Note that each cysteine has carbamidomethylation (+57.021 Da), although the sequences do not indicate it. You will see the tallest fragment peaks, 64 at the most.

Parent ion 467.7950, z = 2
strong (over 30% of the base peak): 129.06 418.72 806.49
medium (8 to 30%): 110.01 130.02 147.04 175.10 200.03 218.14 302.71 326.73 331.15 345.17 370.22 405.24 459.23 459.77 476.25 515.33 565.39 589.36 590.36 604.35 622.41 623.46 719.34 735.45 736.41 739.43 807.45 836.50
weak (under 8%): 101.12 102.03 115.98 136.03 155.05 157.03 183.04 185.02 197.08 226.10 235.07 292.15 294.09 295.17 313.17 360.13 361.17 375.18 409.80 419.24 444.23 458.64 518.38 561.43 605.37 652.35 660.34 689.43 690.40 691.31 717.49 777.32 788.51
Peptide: KAIGPHLAK (prob. 0.99)
Matched intensity: 48%
Backbone bonds with an ion: 7 of 8
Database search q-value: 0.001
Source protein: Periplakin (PPL, O60437)
Protein positions: 176-184
Precursor neutral mass: 933.575 Da
Peptide ends: one end was not made by the enzyme
Stretches of unproven order: P5-H6
Peak labels: 147.04 -> y1+ | 218.14 -> y2+ | 331.15 -> y3+ | 565.39 -> y5+ | 622.41 -> y6+ | 735.45 -> y7+ | 806.49 -> y8+ | 370.22 -> b4+ | 604.35 -> b6+ | 717.49 -> b7+ | 788.51 -> b8+ | 129.06 -> y1-H2O+ | 183.04 -> b2-NH3+ | 295.17 -> b3-H2O+ | 101.12 -> a1+ | 689.43 -> a7+ | 110.01 -> immonium H | 623.46 -> y6+ M+1 | 736.41 -> y7+ M+1 | 807.45 -> y8+ M+1

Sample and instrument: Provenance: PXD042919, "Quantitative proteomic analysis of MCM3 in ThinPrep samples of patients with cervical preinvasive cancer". Biological source: Homo sapiens. Sample conditions: material: cervical cytology cells (ThinPrep liquid-based sample); method: Orbitrap Fusion, DDA. Proteins were subjected to digestion with trypsin. Fragment masses are of low resolution, good to about 0.5 m/z.